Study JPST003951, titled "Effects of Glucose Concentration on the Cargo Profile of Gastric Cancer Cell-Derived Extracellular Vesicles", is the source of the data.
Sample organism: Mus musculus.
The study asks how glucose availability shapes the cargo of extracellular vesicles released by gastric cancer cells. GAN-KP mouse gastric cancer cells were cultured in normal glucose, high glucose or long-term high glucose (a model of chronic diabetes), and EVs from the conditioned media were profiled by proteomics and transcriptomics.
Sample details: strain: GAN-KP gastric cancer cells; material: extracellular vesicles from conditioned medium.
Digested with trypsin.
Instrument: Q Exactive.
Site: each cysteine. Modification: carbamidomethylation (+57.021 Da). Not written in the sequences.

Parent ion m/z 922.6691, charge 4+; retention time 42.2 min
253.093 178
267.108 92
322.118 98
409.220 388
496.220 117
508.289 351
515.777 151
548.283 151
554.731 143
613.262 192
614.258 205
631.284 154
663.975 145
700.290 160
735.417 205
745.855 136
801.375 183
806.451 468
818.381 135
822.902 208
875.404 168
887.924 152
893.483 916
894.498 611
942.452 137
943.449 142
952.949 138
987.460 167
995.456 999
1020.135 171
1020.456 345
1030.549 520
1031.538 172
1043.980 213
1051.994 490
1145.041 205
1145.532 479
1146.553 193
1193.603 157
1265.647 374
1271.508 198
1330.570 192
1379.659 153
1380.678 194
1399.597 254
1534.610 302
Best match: YKDHSPCYGYQWLSEEHQDAYHSANLVFSR (99%)
Mods: only the fixed ones
Monoisotopic mass: 3686.6273 Da
Backbone bonds with an ion: 15 of 29
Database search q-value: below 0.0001
From protein: Alpha-2-macroglobulin (A2M, Q7SIH1)
Protein positions: 425-454
Taxon: Bos taurus
Measured neutral mass: 3686.647 Da
Order not fixed by the main ion series: Y1-S5, P6-G9, S14-E16, H17-Q18, D19-A20, N25-L26, F28-R30
Fragment annotation: 409.22: y3, 508.29: y4, 735.42: y6, 806.45: y7, 893.48: y8, 1030.55: y9, 515.78: y9++, 1193.60: y10, 1379.66: y12, 822.90: y14++, 995.46: y17++, 663.98: y17+++, 1051.99: y18++, 1145.04: y19++, 631.28: b5, 554.73: b9++, 1271.51: b10, 700.29: b11++, 745.86: y13-NH3++, 614.26: b5-NH3, 253.09: int(DH), 267.11: int(EH)